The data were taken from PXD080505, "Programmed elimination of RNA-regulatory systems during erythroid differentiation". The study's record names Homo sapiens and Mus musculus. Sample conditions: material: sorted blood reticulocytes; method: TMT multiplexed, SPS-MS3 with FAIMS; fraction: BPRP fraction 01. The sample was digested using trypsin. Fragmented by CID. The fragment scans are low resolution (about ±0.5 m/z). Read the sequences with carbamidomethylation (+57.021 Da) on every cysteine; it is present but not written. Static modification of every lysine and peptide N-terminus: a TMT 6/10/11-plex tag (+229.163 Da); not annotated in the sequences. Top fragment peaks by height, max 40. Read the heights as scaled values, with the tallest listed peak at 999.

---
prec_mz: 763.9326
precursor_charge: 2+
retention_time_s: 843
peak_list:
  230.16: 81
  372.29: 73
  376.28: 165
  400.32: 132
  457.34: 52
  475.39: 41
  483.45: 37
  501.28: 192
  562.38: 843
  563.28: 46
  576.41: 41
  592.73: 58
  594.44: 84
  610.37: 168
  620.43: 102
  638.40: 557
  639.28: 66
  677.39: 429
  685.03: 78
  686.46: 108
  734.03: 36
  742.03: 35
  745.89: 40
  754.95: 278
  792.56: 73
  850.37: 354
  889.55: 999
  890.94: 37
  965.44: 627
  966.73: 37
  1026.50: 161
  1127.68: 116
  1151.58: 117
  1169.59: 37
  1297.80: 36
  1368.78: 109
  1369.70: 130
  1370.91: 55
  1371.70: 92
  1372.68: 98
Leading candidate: GLTHPDDSVK
How sure: 0.99
Modified residues: only the fixed ones
Chemical formula: C61[13C]8H113N15[15N]2O21
Monoisotopic mass: 1525.8506 Da
Precursor mass error: +0.0 ppm
Share of listed intensity explained: 83%
Cleavages seen: 8 of 9
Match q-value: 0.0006
From protein: 26S proteasome non-ATPase regulatory subunit 5 (Psmd5, Q8BJY1)
Protein positions: 91-100
Species: Mus musculus
Precursor neutral mass: 1525.851 Da
Residues the ladder does not order: G1-L2
Peak assignments: y1 at 376.28, y2 at 475.39, y3 at 562.38, y4 at 677.39, y5 at 792.56, y6 at 889.55, y7 at 1026.50, y8 at 1127.68, b2 at 400.32, b3 at 501.28, b4 at 638.40, b6 at 850.37, b7 at 965.44, b9 at 1151.58, b9^2 at 576.41, y2-H2O at 457.34, b4-H2O at 620.43, a2 at 372.29, a4 at 610.37, parent-H2O^2 at 754.95, y3 M+1 at 563.28, b4 M+1 at 639.28